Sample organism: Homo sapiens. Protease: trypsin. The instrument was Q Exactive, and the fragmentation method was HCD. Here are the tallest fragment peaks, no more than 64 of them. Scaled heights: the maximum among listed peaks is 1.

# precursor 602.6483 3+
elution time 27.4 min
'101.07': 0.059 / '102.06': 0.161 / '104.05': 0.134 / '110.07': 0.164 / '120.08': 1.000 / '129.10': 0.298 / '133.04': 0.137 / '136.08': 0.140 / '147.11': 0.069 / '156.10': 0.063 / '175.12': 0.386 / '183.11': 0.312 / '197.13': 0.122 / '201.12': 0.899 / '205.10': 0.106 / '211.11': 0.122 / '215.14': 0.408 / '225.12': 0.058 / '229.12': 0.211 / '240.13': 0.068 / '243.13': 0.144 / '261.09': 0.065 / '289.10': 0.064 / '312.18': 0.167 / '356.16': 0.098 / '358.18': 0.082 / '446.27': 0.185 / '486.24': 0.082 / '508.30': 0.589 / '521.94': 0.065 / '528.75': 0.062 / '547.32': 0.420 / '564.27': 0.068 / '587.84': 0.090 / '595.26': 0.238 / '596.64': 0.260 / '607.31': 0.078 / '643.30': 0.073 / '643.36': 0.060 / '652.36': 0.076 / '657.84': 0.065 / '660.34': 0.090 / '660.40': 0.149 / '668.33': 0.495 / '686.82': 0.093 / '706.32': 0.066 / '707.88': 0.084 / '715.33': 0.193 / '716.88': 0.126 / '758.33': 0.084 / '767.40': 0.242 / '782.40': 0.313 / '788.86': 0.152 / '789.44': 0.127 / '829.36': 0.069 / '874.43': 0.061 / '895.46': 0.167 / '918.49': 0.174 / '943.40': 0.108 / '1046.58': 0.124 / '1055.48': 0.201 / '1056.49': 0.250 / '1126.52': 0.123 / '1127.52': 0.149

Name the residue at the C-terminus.
Arginine, R.

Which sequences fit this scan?
ELMEEKKEEITGTLR
How sure: 0.99

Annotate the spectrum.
{"175.12": "y1", "446.27": "y4", "547.32": "y5", "660.40": "y6", "789.44": "y7", "918.49": "y8", "1046.58": "y9", "587.84": "y10(2+)", "652.36": "y11(2+)", "716.88": "y12(2+)", "782.40": "y13(2+)", "521.94": "y13(3+)", "243.13": "b2", "643.36": "y11-18(2+)", "707.88": "y12-18(2+)", "225.12": "b2-18", "356.16": "b3-18", "102.06": "a1", "215.14": "a2", "596.64": "p-18(3+)", "104.05": "imm(M)"}
Probable co-eluting peptide: EVFGSGTAC[Carbamidomethyl]QVC[Carbamidomethyl]PVHR, charge 3, m/z 601.95; its peaks: b2 229.12, y2 312.18, y4 508.30, y5 668.33, y6 767.40, y7 895.46, y8 1055.48, y9 1126.52